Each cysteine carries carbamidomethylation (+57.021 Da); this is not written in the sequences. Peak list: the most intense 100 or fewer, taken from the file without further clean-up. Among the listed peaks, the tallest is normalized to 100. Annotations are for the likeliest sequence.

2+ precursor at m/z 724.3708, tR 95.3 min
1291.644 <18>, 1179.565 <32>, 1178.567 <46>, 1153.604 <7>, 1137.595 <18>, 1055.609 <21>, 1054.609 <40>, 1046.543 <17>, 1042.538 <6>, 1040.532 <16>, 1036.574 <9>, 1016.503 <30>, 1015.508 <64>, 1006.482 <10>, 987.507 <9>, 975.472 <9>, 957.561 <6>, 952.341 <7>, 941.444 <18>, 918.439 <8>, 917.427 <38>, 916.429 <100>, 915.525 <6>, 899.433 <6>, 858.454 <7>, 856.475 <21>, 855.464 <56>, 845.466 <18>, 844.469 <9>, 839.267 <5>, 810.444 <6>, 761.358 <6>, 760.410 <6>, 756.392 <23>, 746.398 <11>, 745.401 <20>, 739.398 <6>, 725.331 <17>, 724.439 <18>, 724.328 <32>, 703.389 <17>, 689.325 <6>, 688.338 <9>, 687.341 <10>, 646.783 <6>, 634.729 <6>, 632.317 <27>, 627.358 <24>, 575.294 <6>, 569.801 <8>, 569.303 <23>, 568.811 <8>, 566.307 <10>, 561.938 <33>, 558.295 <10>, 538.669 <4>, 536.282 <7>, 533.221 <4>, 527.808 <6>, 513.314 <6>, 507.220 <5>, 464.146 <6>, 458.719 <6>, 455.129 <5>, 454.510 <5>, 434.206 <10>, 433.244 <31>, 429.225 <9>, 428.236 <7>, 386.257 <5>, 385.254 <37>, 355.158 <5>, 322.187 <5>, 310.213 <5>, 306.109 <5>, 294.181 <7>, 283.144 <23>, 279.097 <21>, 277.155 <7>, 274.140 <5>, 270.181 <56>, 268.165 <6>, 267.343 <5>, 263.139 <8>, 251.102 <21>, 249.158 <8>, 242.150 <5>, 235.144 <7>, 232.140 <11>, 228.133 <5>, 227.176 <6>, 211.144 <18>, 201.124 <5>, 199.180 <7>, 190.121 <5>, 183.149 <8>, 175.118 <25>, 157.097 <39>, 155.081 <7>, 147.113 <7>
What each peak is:
175.118 y1 +R
385.254 y3 +PL
513.314 y4 +Q
627.358 y5 +N
756.392 y6 +E
916.429 y7 +C
458.719 y7++
1015.508 y8 +V
1178.567 y9 +Y
1291.644 y10 +L
157.097 b1 +[+43.0058]-I
270.181 b2 +L
433.244 b3 +Y
386.257 y3 isotope
917.427 y7 isotope
918.439 y7 2nd isotope
1016.503 y8 isotope
1179.565 y9 isotope
Best candidate: [+43.0058]-ILYVCENQPLR 99%
Modifications: carbamylation on the N-terminus
Share of listed intensity explained: 39%
Cleavages seen: 9 of 10
Order not shown by the fragments: P9-L10

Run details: The analysed material came from Homo sapiens. Conditions of this sample: strain: NB4; material: cells; medium: RPMI-1640; method: label-free nanoLC-MS/MS, Q Exactive, Top10 HCD. The protease here was trypsin. Fragmentation by HCD.